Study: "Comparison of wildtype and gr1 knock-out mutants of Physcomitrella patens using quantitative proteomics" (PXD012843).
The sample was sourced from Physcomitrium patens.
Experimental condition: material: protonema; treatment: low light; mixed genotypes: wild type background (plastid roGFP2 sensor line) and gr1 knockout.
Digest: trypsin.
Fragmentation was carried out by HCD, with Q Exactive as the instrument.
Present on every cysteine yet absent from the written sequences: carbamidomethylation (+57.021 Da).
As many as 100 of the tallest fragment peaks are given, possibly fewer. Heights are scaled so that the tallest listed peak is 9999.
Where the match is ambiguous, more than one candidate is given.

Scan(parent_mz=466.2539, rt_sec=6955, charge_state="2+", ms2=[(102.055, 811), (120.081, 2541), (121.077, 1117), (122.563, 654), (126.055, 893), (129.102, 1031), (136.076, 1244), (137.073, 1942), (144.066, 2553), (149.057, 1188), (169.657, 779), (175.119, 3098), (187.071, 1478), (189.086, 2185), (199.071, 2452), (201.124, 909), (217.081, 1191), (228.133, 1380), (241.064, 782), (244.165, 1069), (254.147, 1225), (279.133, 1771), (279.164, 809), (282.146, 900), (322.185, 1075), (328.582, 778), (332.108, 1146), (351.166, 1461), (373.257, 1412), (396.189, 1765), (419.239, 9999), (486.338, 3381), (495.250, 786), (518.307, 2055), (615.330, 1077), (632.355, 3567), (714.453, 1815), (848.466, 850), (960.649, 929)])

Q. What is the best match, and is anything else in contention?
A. EGLNVPFR
ID confidence: confident, 99%
Could also be: none

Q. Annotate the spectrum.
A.
102.055: a1
120.081: immonium F
175.119: y1
187.071: b2
228.133: internal LN
282.146: b3-H2O
322.185: y2
396.189: b4-H2O
419.239: y3
495.250: b5-H2O
518.307: y4
615.330: y5-NH3
632.355: y5

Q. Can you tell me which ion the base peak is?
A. The ion observed at m/z 419.239 is y3. It represents the last 3 residues (PFR), charge 1+.

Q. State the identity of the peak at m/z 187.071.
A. At m/z 187.071 the ion is b2, which denotes the first 2 residues (EG), charge 1+.

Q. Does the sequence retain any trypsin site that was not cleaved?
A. None were missed.

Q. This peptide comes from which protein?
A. glutamate--cysteine ligase (LOC112278860, A0A2K1KZL1), residues 456 to 463.